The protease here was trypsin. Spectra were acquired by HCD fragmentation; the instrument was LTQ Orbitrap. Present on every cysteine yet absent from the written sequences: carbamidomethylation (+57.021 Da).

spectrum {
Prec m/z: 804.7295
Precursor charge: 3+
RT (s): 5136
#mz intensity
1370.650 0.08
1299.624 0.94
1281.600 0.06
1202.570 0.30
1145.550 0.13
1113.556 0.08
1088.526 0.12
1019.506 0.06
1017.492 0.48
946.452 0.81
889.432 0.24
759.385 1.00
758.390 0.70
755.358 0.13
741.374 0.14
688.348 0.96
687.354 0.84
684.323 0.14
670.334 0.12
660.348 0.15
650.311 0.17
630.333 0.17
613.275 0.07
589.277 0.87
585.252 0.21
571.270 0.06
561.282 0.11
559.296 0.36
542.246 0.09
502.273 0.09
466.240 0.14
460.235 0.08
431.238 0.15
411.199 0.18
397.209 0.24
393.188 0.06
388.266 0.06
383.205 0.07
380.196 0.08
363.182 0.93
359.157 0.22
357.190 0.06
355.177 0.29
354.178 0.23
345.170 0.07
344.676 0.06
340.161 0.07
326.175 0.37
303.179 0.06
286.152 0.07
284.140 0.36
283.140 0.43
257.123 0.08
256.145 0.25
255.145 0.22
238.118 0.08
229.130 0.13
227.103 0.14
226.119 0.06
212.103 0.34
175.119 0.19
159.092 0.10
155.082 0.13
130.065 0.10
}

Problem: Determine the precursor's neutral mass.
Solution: A neutral mass of 2411.167 Da follows from (m/z − 1.00728) × 3.

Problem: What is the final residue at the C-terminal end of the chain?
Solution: Arginine (R)

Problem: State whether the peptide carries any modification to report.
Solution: Yes. To report: a deuterated dimethyl label on the N-terminus.

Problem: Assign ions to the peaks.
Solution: 155.082 -> PG internal | 159.092 -> imm(W) | 175.119 -> y1 | 212.103 -> PGG internal | 226.119 -> APG internal | 227.103 -> PE internal | 229.130 -> y2-NH3 | 256.145 -> PW-CO internal | 257.123 -> GGAA internal | 283.140 -> APGG internal | 284.140 -> PW internal | 286.152 -> y3-NH3 | 303.179 -> y3 | 345.170 -> b4-H2O | 354.178 -> PGGAA internal | 355.177 -> APW internal | 357.190 -> y4-NH3 | 363.182 -> b4 | 397.209 -> PEVA internal | 411.199 -> PGGAAG internal | 431.238 -> y5 | 460.235 -> b5 | 502.273 -> y6 | 559.296 -> y7 | 561.282 -> a6 | 571.270 -> b6-H2O | 589.277 -> b6 | 630.333 -> y8 | 650.311 -> y17 2+ | 660.348 -> a7 | 670.334 -> b7-H2O | 687.354 -> y9 | 688.348 -> b7 | 741.374 -> b8-H2O | 758.390 -> y10 | 759.385 -> b8 | 889.432 -> y11 | 946.452 -> y12 | 1017.492 -> y13 | 1088.526 -> y14 | 1113.556 -> b11 | 1145.550 -> y15 | 1202.570 -> y16 | 1299.624 -> y17 | 1370.650 -> y18

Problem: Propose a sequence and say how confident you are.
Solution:
1) (me2+4)-GASDPEVAPWAPGGAAGMAGAGAGAGAR: very likely

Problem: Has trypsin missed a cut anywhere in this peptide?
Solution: Zero missed sites.